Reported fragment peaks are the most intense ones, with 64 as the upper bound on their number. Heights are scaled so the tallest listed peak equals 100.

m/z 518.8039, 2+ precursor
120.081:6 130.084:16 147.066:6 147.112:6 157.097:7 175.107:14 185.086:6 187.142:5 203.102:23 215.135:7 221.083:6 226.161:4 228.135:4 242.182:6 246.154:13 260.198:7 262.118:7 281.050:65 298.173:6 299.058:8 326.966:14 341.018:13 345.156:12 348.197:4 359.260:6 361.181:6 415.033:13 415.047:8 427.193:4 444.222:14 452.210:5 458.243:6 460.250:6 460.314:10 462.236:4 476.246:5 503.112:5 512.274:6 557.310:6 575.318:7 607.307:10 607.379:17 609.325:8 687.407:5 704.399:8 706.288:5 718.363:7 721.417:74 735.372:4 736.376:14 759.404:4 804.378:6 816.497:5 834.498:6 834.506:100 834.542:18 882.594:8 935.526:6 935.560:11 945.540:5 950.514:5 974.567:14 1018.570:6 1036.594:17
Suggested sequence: TTINFTVLK
Estimated confidence: confident, 99%
Chemical formula: C48H81N11O14
Calculated monoisotopic mass: 1035.5964 Da
Error: -3.1 ppm
Share of listed intensity explained: 48%
Bond coverage: 8 of 8
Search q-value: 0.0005
Observed mass: 1035.593 Da
Assigned peaks:
imm F: 120.08
y1-NH3+: 130.08
y1+: 147.11
a2+: 175.11
b2+: 203.10
internal-IN: 228.14
y2+: 260.20
internal-NF: 262.12
b3-H2O+: 298.17
y3+: 359.26
y4+: 460.31
internal-NFTV: 462.24
internal-TINF: 476.25
y5+: 607.38
y6-NH3+: 704.40
y6+: 721.42
b7-H2O+: 759.40
y7-H2O+: 816.50
y7+: 834.51
y8+: 935.56
parent+: 1036.59

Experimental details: The sample was taken from Pseudomonas syringae. Sample conditions: material: culture supernatant (secretome); medium: hrp-inducing minimal medium (HIM). Protein cleavage by trypsin. Run on TripleTOF 5600.